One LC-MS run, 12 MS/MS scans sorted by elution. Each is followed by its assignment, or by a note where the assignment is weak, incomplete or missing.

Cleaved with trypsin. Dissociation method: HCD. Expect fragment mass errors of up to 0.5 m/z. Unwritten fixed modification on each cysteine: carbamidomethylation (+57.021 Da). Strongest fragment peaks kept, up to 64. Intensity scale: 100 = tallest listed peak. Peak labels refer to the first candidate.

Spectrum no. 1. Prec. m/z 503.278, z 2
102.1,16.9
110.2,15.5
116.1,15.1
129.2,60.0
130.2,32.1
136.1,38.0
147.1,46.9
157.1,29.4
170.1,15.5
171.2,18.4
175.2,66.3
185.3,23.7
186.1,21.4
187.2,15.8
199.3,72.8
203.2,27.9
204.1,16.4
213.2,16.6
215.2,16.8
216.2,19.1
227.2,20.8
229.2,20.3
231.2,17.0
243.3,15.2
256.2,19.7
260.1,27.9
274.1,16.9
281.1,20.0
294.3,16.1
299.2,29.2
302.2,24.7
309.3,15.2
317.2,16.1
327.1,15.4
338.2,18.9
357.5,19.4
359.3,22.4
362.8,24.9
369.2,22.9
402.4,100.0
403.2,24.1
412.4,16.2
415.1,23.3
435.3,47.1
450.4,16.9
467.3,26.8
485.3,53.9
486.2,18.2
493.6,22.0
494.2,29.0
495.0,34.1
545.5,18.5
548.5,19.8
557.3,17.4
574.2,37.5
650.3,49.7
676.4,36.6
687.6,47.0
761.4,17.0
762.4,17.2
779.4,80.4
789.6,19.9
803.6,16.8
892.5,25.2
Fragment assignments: 338.2 y2+, 435.3 y3+, 803.6 y6+, 402.4 y6++, 203.2 b2+, 302.2 b3+, 415.1 b4+, 157.1 y1-H2O+, 185.3 b2-H2O+, 650.3 b6-H2O+, 274.1 a3+, 175.2 y1+ or a2+, 494.2 precursor-H2O++, 136.1 Imm-Y
Likeliest peptide: SDVLRPYR (confidence 85%)
Chemical formula: C44H72N14O13

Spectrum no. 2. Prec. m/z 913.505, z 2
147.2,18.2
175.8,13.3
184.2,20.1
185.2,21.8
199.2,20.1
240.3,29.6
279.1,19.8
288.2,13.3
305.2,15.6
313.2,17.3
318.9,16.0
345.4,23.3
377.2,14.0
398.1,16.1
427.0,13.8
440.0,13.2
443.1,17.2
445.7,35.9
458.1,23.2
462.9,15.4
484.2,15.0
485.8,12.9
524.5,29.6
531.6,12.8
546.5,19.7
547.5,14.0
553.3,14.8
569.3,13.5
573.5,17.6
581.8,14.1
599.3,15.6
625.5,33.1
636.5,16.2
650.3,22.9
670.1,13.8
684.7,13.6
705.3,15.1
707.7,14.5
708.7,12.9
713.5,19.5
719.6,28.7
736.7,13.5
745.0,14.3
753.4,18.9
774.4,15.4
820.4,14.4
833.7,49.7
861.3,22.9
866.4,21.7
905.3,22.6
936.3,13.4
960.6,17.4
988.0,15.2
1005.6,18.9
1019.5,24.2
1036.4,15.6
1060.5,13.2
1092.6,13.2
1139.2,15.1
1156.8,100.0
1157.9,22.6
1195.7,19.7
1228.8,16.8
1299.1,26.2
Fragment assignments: -
Likeliest peptide: unknown

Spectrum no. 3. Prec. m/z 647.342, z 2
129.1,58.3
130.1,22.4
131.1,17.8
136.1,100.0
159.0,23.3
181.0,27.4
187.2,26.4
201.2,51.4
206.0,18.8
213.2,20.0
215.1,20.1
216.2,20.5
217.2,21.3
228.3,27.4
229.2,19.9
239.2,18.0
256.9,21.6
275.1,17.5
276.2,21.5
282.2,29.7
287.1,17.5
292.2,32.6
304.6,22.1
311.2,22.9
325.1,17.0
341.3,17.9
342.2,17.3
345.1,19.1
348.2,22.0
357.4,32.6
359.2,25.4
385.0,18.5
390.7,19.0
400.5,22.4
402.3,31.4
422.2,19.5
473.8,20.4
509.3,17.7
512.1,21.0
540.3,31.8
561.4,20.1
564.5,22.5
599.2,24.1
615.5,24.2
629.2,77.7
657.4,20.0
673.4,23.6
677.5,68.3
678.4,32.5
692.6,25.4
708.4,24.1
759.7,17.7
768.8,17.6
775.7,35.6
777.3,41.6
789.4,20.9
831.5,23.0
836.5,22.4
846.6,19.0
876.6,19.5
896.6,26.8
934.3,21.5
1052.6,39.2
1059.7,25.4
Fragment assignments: -
Likeliest peptide: none found

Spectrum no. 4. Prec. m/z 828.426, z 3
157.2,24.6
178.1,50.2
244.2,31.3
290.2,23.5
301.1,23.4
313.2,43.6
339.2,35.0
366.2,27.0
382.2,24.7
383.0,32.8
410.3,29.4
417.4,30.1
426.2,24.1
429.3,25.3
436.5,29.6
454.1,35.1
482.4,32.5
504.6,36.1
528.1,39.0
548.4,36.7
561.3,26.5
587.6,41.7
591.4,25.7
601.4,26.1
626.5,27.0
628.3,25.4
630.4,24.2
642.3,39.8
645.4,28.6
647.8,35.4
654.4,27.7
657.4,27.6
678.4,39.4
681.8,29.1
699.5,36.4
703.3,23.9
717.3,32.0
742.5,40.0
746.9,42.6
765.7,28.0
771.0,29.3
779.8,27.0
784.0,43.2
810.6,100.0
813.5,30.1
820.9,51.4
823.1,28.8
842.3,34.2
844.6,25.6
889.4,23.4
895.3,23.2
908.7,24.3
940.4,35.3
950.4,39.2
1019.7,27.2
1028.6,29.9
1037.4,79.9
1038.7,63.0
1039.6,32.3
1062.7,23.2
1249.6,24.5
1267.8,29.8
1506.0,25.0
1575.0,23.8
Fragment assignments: -
Likeliest peptide: no confident match

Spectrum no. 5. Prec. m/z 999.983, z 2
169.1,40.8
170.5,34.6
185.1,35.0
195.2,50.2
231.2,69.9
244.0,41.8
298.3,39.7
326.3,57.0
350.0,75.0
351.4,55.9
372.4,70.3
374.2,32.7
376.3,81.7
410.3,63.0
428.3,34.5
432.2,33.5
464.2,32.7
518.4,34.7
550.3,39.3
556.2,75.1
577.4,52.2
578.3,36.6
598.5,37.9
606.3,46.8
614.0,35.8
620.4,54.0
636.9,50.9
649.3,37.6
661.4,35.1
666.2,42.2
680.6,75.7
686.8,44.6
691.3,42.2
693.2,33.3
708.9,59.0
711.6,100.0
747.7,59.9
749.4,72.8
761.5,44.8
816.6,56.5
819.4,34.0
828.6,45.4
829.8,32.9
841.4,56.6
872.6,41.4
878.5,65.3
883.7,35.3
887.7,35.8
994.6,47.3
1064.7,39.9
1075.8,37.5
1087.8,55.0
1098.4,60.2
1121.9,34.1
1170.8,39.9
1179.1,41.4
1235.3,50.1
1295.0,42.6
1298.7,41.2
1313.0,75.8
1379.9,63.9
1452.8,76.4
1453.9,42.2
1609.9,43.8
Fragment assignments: -
Likeliest peptide: not identified

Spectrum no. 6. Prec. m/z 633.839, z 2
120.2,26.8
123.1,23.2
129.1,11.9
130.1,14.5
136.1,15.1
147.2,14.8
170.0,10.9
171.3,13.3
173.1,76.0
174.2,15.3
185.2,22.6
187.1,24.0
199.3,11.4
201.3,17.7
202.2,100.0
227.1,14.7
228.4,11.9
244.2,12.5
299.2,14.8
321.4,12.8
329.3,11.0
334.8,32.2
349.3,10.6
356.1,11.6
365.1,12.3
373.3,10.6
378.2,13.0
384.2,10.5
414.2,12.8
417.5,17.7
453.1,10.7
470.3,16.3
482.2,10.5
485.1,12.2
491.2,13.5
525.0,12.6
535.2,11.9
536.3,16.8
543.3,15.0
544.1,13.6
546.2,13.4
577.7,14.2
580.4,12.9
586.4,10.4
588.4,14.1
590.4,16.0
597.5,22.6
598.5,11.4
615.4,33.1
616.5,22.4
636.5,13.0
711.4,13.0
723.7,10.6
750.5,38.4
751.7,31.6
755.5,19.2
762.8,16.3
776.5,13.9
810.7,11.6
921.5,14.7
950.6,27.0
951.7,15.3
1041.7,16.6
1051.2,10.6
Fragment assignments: -
Likeliest peptide: not identified

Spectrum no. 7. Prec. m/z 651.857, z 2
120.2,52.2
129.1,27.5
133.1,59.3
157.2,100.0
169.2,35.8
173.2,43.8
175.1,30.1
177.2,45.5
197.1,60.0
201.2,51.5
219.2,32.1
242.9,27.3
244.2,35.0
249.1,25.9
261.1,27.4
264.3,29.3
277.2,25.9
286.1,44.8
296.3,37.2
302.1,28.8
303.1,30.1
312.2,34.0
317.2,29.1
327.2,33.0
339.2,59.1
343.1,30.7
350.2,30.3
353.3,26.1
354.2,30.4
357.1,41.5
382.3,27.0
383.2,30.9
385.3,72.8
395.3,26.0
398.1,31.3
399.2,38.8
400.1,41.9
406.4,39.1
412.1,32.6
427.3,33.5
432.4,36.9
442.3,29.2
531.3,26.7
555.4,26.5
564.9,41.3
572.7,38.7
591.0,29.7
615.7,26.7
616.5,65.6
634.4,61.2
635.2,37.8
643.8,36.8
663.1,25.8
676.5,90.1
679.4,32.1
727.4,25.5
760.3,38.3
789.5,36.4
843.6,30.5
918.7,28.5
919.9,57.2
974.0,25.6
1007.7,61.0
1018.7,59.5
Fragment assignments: 175.1 y1+, 676.5 y6+, 789.5 y7+, 395.3 y7++, 918.7 y8+, 157.2 b2+, 286.1 b3+, 385.3 b4+, 129.1 a2+, 120.2 Imm-F
Likeliest peptide: GVEVELPLGSFR (confidence 85%)
Chemical formula: C59H95N15O18
Protein match: Fe-S cluster assembly protein SufD (DR_2101, Q9RSM3)
Position in protein: 178-189
Protein's organism: Deinococcus radiodurans

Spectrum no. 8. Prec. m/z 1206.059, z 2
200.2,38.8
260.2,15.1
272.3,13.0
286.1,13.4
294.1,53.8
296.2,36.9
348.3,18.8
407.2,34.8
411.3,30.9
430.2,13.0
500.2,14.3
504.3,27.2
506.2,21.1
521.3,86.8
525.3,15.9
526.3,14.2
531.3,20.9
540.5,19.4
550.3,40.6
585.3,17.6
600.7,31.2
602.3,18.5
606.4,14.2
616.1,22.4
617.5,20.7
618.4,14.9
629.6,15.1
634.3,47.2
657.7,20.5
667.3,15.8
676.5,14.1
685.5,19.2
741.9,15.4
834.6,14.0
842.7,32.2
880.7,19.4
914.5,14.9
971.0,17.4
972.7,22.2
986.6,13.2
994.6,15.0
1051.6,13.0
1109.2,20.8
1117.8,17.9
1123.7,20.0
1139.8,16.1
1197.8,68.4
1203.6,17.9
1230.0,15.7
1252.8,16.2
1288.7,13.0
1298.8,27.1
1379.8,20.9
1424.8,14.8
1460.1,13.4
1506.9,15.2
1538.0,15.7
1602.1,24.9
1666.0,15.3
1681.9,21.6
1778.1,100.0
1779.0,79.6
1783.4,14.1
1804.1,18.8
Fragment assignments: -
Likeliest peptide: none found

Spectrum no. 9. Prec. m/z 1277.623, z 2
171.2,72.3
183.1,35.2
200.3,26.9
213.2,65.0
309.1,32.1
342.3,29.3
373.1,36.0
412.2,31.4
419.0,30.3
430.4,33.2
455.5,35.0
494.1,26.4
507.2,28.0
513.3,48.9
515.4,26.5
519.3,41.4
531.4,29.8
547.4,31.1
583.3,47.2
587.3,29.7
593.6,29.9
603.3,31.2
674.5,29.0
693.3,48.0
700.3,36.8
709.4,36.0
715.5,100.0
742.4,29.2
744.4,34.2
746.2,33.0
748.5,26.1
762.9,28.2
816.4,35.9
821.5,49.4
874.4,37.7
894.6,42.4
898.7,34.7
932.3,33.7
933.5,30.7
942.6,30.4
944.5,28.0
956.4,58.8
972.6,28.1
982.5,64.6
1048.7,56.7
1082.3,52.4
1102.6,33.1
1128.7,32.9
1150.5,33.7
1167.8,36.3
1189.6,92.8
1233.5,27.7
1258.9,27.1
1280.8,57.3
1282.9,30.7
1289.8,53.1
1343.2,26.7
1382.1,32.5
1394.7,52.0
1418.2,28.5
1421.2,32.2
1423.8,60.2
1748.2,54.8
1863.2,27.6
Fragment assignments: -
Likeliest peptide: unknown

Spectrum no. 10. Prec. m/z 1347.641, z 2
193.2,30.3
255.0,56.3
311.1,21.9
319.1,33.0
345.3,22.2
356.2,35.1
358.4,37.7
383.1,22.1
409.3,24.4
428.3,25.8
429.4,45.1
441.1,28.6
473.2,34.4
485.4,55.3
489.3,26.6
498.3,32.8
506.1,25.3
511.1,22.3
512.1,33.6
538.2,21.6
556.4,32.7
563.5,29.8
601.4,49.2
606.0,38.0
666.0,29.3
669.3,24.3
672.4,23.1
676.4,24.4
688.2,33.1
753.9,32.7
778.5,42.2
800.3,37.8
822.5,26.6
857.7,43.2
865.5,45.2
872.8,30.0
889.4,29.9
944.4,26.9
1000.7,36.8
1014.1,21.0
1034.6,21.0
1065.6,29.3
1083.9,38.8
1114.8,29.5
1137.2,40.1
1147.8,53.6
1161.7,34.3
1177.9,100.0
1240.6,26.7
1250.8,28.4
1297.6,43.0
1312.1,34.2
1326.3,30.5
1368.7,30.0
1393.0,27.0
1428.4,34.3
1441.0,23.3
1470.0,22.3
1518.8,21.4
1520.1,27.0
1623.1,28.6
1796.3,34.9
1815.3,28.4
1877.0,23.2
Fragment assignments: -
Likeliest peptide: no confident match

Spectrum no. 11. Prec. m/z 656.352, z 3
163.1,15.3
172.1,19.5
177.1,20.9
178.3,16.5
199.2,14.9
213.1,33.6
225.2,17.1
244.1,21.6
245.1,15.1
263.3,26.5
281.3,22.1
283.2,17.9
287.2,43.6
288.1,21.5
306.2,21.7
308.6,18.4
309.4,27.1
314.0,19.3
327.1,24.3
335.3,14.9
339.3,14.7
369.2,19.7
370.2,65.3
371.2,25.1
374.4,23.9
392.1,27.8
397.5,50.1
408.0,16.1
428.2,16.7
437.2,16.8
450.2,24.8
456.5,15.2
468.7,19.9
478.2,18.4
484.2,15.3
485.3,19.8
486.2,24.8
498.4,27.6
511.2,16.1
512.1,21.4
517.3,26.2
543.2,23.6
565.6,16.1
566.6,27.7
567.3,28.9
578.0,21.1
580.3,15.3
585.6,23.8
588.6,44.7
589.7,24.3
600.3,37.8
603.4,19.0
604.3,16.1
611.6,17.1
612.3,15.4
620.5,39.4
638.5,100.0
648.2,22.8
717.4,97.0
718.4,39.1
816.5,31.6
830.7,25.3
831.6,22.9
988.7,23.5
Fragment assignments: 374.4 y3+, 588.6 y5+, 830.7 y7+, 988.7 y9+, 517.3 b5+, 816.5 b8+, 199.2 b2-NH3+, 370.2 b4-H2O+, 717.4 y6+ or b7+
Likeliest peptide: KSTAESIVYSALETLAQR (confidence 85%)
Chemical formula: C85H143N23O30

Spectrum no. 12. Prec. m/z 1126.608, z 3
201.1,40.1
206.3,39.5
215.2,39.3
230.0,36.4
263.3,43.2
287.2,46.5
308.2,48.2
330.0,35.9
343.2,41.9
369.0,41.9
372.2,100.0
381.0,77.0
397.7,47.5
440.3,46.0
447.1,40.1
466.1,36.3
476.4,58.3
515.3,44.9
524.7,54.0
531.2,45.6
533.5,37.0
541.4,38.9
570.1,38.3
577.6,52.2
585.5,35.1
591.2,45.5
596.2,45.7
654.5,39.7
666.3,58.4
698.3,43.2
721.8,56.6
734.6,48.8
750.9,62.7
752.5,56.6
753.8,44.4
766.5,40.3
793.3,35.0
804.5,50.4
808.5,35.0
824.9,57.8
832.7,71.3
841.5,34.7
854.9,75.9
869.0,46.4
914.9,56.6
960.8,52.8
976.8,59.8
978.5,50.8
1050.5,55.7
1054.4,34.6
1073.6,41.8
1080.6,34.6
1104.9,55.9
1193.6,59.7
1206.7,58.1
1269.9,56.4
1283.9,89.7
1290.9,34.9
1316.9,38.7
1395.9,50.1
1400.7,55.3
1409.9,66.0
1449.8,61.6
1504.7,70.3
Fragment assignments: -
Likeliest peptide: not identified